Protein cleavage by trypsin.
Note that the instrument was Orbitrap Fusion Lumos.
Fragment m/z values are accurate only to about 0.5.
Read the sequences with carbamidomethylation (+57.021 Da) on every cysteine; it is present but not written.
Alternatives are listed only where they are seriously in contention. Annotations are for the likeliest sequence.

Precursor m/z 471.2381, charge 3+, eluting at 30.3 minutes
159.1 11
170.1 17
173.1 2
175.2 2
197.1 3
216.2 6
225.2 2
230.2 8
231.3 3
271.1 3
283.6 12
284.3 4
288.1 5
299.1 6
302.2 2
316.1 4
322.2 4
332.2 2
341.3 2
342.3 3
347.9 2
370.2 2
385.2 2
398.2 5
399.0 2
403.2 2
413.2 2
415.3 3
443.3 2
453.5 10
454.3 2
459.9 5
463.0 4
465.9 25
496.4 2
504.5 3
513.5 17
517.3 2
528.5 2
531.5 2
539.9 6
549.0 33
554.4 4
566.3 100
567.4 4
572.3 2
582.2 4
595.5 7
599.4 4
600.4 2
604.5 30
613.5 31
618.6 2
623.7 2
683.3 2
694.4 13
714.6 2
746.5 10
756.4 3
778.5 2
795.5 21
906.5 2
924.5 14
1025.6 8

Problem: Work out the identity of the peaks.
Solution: 175.2 [y1 +R]; 322.2 [y2 +F]; 566.3 [y4 +PF]; 283.6 [y4++]; 694.4 [y5 +K]; 347.9 [y5++]; 795.5 [y6 +T]; 398.2 [y6++]; 924.5 [y7 +E]; 1025.6 [y8 +T]; 513.5 [y8++]; 549.0 [y9++ +A]; 613.5 [y10++ +E]; 316.1 [b2 +WE]; 604.5 [y10-H2O++]; 288.1 [a2]; 159.1 [immonium W]; 567.4 [y4 iso1]

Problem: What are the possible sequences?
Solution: WEATETKPFFR
Conf.: 99%
Lower-ranked matches: none in contention

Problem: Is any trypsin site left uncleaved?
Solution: Zero.

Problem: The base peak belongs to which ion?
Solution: The ion y4 accounts for m/z 566.3: the last 4 residues (PFFR), charge 1+.

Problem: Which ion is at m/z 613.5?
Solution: That's y10++ at m/z 613.5, in other words the last 10 residues (EATETKPFFR), charge 2+.

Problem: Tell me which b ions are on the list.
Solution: b2.